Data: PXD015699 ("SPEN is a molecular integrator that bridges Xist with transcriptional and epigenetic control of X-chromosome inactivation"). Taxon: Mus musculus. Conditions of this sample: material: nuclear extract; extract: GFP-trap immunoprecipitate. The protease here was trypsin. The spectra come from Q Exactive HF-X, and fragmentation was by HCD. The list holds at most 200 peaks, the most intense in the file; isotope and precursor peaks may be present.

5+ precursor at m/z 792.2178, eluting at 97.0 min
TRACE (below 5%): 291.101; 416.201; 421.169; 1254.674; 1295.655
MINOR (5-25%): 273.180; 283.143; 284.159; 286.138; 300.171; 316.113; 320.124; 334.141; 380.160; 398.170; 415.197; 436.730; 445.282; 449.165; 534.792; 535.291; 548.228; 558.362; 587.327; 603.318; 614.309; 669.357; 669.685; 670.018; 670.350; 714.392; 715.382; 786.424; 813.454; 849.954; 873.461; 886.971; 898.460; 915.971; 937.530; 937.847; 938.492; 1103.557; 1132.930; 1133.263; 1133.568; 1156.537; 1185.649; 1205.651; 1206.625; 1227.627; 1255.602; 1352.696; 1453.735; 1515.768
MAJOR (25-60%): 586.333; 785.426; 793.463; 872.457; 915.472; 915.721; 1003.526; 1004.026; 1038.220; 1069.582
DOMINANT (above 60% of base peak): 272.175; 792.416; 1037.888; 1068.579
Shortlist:
#1 WLDFGEVATQEALKLIHPIDNITFHPVSPVVNNSR	good, 90%
Modified residues: none | Elemental formula: C181H278N48O52 | Precursor mass error: -1.5 ppm | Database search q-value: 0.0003 | Residues the ladder does not order: W1-L2, F4-Q10, E11-H17, P18-I19, D20-I22, P26-V27, P29-R35
Labelled peaks: 272.175 (a2); 273.180 (a2 iso1); 284.159 (int(PVS)); 286.138 (int(GEV)); 300.171 (b2); 320.124 (int(DFG)); 334.141 (int(FGE)); 415.197 (b3); 416.201 (b3 iso1); 436.730 (y8++); 449.165 (int(DFGE)); 534.792 (y10++); 535.291 (y10++ iso1); 603.318 (y11++); 669.357 (y18+++); 785.426 (y7); 786.424 (y7 iso1); 872.457 (y8); 873.461 (y8 iso1); 898.460 (y16++); 937.530 (y25+++); 1003.526 (y18++); 1004.026 (y18++ iso1); 1068.579 (y10); 1069.582 (y10 iso1); 1205.651 (y11); 1352.696 (y12); 1453.735 (y13)